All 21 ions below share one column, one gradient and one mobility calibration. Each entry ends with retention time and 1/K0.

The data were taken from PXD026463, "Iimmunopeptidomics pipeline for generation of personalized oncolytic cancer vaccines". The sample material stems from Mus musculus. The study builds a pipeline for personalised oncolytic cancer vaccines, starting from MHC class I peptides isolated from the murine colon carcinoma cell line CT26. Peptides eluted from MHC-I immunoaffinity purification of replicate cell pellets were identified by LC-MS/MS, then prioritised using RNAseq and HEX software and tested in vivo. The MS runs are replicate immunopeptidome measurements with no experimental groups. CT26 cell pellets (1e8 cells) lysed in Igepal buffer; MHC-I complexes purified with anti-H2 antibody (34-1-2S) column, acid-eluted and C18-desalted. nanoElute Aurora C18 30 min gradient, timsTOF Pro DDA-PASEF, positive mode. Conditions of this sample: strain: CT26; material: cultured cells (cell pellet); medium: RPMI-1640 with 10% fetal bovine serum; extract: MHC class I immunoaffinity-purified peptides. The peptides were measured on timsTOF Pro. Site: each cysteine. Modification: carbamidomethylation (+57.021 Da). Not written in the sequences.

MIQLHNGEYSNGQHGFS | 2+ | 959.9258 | 14.7 min | 1.189
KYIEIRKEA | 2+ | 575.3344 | 9.6 min | 0.934
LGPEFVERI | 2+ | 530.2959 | 21.5 min | 0.873
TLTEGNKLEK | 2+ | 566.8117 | 9.1 min | 0.973
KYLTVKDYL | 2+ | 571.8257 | 19.7 min | 0.923
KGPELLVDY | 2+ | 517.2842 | 20.4 min | 0.853
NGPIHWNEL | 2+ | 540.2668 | 20.1 min | 0.873
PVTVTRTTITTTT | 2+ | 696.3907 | 14.5 min | 1.006
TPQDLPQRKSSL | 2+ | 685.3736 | 10.6 min | 1.007
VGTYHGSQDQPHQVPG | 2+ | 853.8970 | 11.9 min | 1.091
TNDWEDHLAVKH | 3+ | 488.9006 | 13.5 min | 0.786
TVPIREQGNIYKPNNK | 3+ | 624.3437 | 11.2 min | 0.913
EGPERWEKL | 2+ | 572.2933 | 13.7 min | 0.922
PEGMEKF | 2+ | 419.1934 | 15.9 min | 0.770
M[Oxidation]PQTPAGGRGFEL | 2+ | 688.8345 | 17.4 min | 0.985
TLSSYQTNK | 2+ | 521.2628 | 8.5 min | 0.879
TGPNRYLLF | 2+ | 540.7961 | 22.9 min | 0.867
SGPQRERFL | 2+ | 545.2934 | 10.8 min | 0.907
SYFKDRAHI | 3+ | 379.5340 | 10.2 min | 0.745
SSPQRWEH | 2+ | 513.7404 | 11.9 min | 0.857
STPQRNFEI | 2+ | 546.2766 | 14.8 min | 0.885